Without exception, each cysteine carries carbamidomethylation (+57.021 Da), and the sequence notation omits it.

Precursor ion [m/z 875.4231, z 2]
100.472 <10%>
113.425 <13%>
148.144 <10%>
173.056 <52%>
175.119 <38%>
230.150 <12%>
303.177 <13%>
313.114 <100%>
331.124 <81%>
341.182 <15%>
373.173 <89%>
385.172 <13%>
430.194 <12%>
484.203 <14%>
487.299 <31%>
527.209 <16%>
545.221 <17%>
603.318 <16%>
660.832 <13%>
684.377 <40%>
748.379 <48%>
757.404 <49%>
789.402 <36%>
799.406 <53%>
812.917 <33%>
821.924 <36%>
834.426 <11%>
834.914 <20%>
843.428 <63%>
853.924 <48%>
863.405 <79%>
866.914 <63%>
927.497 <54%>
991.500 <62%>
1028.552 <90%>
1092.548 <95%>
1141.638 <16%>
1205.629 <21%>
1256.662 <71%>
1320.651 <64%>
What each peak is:
y1+ +R 175.119
y2+ +Q 303.177
y4+ +AL 487.299
y6+ +NM[+15.9949] 748.379
y7+ +D 863.405
y8+ +K 991.500
y9+ +T 1092.548
y10+ +L 1205.629
y10++ 603.318
y11+ +D 1320.651
y11++ 660.832
y14++ +TGV 789.402
b1+ +[+43.0058]-E 173.056
b3+ +TG 331.124
b4+ +V 430.194
b5+ +D 545.221
y6-CH4SO+ 684.377
y7-CH4SO+ 799.406
y8-CH4SO+ 927.497
y9-CH4SO+ 1028.552
y10-CH4SO+ 1141.638
y11-CH4SO+ 1256.662
y14-CH4SO++ 757.404
b3-H2O+ 313.114
b5-H2O+ 527.209
precursor-CH4SO++ 843.428
precursor-NH3++ 866.914
TK internal 230.150
TGVD internal 373.173
Best match: [+43.0058]-ETGVDLTKDNM[+15.9949]ALQR
Match confidence: fairly confident
Other contenders: none in contention
Mods: carbamylation on the N-terminus and oxidation on M11 | Formula: C70H120N22O28S | Calculated monoisotopic mass: 1748.8363 Da | Precursor mass error: -2.7 ppm | Matched intensity: 86% | Backbone bonds with an ion: 11 of 14 | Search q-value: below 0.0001 | Precursor neutral mass: 1748.832 Da | Order not shown by the fragments: T2-G3, N10-M11, A12-L13

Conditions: Taxonomy: Mus musculus. The sample: strain: NIH3T3; material: cell lysate; extract: biotinylated 20(S)-hydroxycholesterol probe pulldown. Enzyme used for proteolysis: trypsin. Fragmentation by HCD.